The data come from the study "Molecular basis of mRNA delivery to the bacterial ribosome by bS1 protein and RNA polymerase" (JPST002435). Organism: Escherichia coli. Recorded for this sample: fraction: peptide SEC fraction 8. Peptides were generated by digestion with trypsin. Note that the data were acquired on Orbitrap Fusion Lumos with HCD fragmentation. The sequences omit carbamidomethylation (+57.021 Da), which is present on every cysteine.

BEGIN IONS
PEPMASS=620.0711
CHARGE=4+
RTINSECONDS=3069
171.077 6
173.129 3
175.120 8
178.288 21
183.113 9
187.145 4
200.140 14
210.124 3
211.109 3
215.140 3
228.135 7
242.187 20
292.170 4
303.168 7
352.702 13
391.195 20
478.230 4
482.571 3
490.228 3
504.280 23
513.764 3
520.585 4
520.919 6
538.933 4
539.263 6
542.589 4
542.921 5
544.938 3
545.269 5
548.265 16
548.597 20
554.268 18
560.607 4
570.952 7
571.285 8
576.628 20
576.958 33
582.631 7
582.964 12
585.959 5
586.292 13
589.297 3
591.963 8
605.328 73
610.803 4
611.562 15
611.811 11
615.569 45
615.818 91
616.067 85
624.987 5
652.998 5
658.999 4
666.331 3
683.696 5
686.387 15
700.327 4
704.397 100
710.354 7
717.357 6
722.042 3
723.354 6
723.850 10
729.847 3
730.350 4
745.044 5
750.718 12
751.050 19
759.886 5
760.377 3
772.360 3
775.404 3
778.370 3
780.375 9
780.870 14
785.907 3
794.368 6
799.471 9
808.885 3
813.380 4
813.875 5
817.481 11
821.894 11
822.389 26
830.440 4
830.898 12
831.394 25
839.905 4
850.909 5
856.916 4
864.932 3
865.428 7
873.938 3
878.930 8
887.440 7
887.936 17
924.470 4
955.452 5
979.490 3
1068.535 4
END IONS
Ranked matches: no peptide assigned
Observed mass: 2476.255 Da